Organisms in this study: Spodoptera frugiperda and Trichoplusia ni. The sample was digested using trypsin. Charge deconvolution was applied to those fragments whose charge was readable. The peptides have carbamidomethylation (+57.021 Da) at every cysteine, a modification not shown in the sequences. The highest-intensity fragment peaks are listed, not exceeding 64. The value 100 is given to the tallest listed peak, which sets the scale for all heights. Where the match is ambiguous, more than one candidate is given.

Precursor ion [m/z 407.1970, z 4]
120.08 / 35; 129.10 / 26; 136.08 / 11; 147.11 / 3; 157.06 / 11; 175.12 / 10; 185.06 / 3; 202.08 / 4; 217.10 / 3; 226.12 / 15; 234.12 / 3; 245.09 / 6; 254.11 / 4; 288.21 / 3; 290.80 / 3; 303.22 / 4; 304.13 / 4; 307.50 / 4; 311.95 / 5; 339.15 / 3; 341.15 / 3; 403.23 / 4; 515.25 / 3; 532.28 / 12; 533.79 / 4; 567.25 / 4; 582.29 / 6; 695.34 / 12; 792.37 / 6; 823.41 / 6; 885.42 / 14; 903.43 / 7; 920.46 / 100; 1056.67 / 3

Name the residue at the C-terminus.
Lysine [K].

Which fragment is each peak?
y1 (147.11) | y2 (303.22) | y4 (532.28) | y5 (695.34) | y6 (823.41) | y7 (920.46) | y9++ (582.29) | b2 (202.08) | y1-H2O (129.10) | y4-NH3 (515.25) | y7-NH3 (903.43) | b2-NH3 (185.06) | internal-PQ (226.12) | imm(F) (120.08) | imm(Y) (136.08)

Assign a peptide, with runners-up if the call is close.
{"SNFNDKPQYNDRK": "firm"}

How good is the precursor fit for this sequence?
Taking 407.1971 as the calculated m/z, the error equals -0.3 ppm.

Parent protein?
Myb-like protein W (LOC113493829, A0A7E5VHD0, Trichoplusia ni), residues 423 to 435.